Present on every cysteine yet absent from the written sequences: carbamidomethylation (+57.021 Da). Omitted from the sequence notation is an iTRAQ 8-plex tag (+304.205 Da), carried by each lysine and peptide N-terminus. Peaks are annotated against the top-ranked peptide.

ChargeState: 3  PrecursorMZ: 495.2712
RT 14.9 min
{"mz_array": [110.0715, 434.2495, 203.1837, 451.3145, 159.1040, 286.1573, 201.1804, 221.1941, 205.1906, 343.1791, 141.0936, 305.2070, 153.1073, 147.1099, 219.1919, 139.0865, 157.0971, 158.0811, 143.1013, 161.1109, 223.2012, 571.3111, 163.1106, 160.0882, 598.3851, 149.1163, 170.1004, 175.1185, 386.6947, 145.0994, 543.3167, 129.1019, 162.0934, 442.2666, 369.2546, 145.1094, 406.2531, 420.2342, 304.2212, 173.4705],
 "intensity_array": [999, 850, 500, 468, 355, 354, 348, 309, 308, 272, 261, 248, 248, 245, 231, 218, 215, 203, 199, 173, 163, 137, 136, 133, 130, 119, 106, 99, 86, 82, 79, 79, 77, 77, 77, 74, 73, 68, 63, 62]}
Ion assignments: 451.3145 = y1, 598.3851 = y2, 434.2495 = b1, 571.3111 = b2, 286.1573 = b2++, 343.1791 = b3++, 386.6947 = b4++, 406.2531 = a1, 543.3167 = a2, 110.0715 = imm(H)
Peptide call: EHNSNFK
Chance of being right: 0.98
Chemical formula: C51[13C]14H102N18[15N]2O19 | Error: -8.3 ppm | Share of listed intensity explained: 39% | Neutral mass: 1482.792 Da | Stretches of unproven order: none

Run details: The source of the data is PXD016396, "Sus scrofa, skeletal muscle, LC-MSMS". organism=Sus scrofa domesticus. The digesting enzyme was trypsin. Fragmentation by HCD; spectra measured on Orbitrap Fusion.